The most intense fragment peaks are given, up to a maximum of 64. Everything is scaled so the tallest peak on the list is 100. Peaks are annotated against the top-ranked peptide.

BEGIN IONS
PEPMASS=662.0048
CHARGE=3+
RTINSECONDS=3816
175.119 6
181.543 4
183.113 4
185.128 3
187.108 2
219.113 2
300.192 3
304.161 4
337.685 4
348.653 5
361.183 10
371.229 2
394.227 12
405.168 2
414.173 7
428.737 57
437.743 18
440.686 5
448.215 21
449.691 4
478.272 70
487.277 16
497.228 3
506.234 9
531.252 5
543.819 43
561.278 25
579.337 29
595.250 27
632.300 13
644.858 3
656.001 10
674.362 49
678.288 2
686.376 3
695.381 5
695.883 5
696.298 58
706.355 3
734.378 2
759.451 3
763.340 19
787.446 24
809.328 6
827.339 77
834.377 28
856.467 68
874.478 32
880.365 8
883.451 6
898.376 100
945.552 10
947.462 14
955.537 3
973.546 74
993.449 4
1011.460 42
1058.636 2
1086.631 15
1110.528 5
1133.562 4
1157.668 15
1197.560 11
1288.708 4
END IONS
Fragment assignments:
y1 +R	175.119
y2 +E	304.161
y3 +G	361.183
y4 +S	448.215
y5 +M(+15.99)	595.250
y6 +T	696.298
y6++	348.653
y7 +M	827.339
y7++	414.173
y8 +A	898.376
y8++	449.691
y9 +L	1011.460
y9++	506.234
y10 +V	1110.528
y11 +S	1197.560
b5	561.278
b6 +I	674.362
b6++	337.685
b7 +I	787.446
b7++	394.227
b8 +S	874.478
b8++	437.743
b9 +V	973.546
b9++	487.277
b10 +L	1086.631
b10++	543.819
b11 +A	1157.668
b11++	579.337
b12 +M	1288.708
b12++	644.858
b13++ +T	695.381
y5-CH4SO	531.252
y6-CH4SO	632.300
y6-H2O	678.288
y7-CH4SO	763.340
y7-H2O	809.328
y7-H2O++	405.168
y8-CH4SO	834.377
y8-H2O	880.365
y8-H2O++	440.686
y9-CH4SO	947.462
y9-H2O	993.449
y9-H2O++	497.228
y11-CH4SO	1133.562
b8-H2O	856.467
b8-H2O++	428.737
b9-H2O	955.537
b9-H2O++	478.272
b13-H2O++	686.376
a7	759.451
a9	945.552
a10	1058.636
prec-H2O+++	656.001
internal LA	185.128
internal SV	187.108
internal FA	219.113
internal ISV	300.192
internal SVLA	371.229
b13++ M+1	695.883
Peptide call: RFAADIISVLAMTM(+15.99)SGER
Confidence: 0.99
Modifications: oxidation on M14; Chemical formula: C84H142N24O27S2; Theoretical neutral mass: 1982.9918 Da; Cleavages seen: 13 of 17; Source protein: 26S proteasome non-ATPase regulatory subunit 2 (PSMD2, Q13200); Position in protein: 120-137

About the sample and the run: Species of origin: Homo sapiens. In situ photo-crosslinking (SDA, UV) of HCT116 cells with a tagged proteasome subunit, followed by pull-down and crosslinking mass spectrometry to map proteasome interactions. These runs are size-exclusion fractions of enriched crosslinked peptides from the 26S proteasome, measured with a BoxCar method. Sample details: treatment: in situ SDA crosslinking with UV; fraction: SEC fraction 8. Digested with trypsin. Note that the instrument was Orbitrap Eclipse.